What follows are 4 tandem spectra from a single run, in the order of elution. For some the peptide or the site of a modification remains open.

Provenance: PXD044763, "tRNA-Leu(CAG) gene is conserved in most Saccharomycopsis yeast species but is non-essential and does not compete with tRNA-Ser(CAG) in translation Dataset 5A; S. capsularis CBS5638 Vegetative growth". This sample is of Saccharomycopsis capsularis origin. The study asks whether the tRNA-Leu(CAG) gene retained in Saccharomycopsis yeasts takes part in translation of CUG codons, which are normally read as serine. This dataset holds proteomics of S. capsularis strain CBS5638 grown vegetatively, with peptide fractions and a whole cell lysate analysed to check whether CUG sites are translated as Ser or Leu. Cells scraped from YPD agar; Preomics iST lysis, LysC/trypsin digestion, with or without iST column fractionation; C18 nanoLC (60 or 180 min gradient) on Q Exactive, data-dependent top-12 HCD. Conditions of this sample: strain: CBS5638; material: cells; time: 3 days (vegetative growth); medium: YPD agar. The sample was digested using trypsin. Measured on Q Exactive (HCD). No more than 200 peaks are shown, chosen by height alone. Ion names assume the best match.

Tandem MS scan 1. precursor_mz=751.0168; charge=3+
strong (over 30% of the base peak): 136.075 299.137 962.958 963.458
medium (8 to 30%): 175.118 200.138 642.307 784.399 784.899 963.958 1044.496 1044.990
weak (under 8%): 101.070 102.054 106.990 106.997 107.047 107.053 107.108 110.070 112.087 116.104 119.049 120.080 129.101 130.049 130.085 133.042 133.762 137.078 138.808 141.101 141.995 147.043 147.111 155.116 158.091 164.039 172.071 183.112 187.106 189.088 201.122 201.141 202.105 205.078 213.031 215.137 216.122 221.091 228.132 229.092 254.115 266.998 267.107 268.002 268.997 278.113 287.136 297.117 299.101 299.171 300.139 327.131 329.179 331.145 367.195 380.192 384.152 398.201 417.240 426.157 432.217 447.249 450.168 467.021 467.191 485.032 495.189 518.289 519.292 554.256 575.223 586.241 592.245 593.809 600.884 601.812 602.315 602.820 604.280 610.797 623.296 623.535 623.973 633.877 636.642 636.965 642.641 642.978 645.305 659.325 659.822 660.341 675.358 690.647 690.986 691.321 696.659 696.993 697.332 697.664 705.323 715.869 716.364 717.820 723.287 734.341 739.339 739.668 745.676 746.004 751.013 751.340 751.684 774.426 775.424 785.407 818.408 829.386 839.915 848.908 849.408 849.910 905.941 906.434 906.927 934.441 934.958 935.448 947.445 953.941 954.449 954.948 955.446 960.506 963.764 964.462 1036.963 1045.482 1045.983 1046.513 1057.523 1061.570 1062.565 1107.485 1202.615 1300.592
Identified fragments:
y1 +R	175.12
y3 +QE	432.22
y4 +C[+57.0215]	592.25
y5 +L	705.32
y6 +I	818.41
y7 +E	947.45
b2 +YY	327.13
b3 +G	384.15
y1-NH3	158.09
y2-NH3	287.14
y4-NH3	575.22
a2	299.14
internal GGN	229.09
Imm-Q	101.07
Imm-E	102.05
Imm-R-NH3	112.09
Imm-C(cam)	133.04
Imm-Y	136.08
Imm-Y iso1	137.08
a2 iso1	300.14
Interpretation: YYGGNENIDKM[+15.9949]EILC[+57.0215]QER with an M+3 precursor, 55%

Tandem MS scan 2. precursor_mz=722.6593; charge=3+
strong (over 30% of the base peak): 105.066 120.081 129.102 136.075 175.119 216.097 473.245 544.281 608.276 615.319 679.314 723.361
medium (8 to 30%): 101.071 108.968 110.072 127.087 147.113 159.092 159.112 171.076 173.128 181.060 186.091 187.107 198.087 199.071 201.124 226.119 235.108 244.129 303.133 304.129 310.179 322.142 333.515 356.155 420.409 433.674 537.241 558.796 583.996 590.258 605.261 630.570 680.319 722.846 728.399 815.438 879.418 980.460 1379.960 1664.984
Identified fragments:
y1 +R	175.12
y6	679.31
y8 +SI	879.42
b2 +SQ	216.10
b3 +S	303.13
b5 +AY	537.24
b6 +A	608.28
y4-CH4SO	473.25
y5-CH4SO	544.28
y6-CH4SO	615.32
y8-CH4SO	815.44
b2-H2O	198.09
b2-NH3	199.07
b4-H2O	356.16
b6-H2O	590.26
Imm-Q	101.07
Imm-F	120.08
Imm-Y	136.08
y6 iso1	680.32
Interpretation: SQSAYAFDNTTTSIAASQM[+15.9949]R, 90%
Chemical formula: C89H140N26O35S
Theoretical neutral mass: 2164.9695 Da
Intensity explained: 52%
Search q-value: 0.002
Order not fixed by the main ion series: S1-Q2, A4-Y5, F7-T12, S13-I14, A15-M19

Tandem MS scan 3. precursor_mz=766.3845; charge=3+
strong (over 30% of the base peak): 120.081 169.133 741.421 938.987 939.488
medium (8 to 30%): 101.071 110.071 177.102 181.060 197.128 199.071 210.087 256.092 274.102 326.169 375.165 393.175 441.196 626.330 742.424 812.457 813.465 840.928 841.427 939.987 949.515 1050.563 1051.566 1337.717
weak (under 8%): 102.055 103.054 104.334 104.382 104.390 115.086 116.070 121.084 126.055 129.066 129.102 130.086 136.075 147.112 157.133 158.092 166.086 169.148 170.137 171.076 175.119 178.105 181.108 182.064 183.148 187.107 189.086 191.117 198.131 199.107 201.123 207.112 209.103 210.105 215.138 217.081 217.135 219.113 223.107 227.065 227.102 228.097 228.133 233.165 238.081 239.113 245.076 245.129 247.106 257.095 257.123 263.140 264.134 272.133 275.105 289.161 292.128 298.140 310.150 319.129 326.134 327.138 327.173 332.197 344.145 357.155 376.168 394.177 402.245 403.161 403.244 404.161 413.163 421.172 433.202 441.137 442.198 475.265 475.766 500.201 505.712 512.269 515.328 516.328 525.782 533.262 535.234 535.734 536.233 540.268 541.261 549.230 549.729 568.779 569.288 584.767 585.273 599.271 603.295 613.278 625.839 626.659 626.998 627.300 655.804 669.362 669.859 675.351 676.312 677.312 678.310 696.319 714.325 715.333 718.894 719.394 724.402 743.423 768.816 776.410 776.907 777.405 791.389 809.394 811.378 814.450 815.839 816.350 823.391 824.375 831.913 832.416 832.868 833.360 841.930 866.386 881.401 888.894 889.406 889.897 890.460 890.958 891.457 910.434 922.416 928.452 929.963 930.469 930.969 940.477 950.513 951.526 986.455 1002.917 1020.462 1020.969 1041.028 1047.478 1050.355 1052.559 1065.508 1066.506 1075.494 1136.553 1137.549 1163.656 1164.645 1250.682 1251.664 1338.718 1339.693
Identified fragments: none
Interpretation: not identified

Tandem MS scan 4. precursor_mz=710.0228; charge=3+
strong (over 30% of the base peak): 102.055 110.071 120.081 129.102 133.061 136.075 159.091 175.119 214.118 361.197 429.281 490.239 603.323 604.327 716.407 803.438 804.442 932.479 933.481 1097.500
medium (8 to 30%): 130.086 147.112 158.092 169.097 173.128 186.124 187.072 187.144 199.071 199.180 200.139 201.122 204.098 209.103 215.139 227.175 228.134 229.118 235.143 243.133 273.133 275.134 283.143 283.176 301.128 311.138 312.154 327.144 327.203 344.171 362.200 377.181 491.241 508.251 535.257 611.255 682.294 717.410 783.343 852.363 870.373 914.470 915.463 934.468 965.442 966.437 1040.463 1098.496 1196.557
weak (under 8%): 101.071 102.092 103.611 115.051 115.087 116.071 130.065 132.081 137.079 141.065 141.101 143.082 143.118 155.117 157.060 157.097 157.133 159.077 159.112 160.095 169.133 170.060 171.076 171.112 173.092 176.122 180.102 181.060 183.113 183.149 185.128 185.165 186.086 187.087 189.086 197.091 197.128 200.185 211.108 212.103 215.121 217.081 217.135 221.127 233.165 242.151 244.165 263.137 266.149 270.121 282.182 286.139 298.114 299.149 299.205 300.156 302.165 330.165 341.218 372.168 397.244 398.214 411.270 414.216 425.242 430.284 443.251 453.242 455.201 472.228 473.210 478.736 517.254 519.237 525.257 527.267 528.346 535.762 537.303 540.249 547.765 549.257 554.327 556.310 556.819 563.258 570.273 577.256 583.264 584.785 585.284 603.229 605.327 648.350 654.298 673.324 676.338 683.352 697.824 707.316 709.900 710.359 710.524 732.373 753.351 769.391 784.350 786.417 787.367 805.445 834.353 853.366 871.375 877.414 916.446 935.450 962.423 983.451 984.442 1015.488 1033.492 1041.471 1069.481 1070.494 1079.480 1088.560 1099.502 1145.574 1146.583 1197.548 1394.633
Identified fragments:
y1 +R	175.12
y2 +W	361.20
y3 +E	490.24
y4 +I	603.32
y4++	302.17
y5 +L	716.41
y6 +S	803.44
y7 +E	932.48
y9 +GV	1088.56
y10 +G	1145.57
b5	682.29
b6 +T	783.34
b7 +S	870.37
b8 +L	983.45
b10 +GG	1097.50
b10++	549.26
y1-NH3	158.09
y2-NH3	344.17
y3-H2O	472.23
y3-NH3	473.21
y6-NH3	786.42
y7-H2O	914.47
b7-H2O	852.36
b8-H2O	965.44
b10-H2O++	540.25
b12-H2O++	654.30
b13-H2O	1394.63
b13-H2O++	697.82
internal GG	115.05
internal GV-CO	129.10
internal LG-CO	143.12
internal GV	157.10
internal TS-H2O	171.08
internal LG	171.11
internal AT	173.09
internal SL-CO	173.13
internal SL-H2O	183.11
internal TS	189.09
internal ES-H2O	199.07
internal LI-CO	199.18
internal SL	201.12
internal HA	209.10
internal VE-H2O	211.11
internal GGV	214.12
internal IE-CO	215.14
internal ES	217.08
internal LI	227.18
internal LGG	228.13
internal VE	229.12
internal IE	243.13
internal GVE	286.14
internal ESL-H2O	312.15
internal LGGV	327.20
internal ESL	330.17
internal ESLI	443.25
Imm-E	102.06
Imm-H	110.07
Imm-F	120.08
Imm-Y	136.08
Imm-W	159.09
Imm-Y iso1	137.08
Imm-W iso1	160.10
y1 iso1	176.12
internal LI-CO iso1	200.19
internal GGV iso1	215.12
y2 iso1	362.20
y3 iso1	491.24
y4 iso1	604.33
y4 iso2	605.33
y5 iso1	717.41
b6 iso1	784.35
y6 iso1	804.44
y6 iso2	805.45
b7-H2O iso1	853.37
b7 iso1	871.38
y7 iso1	933.48
b8-H2O iso1	966.44
b10 iso1	1098.50
b10 iso2	1099.50
y10 iso1	1146.58
Interpretation: [+26.0157]-YFHHATSLGGVESLIEWR, 65%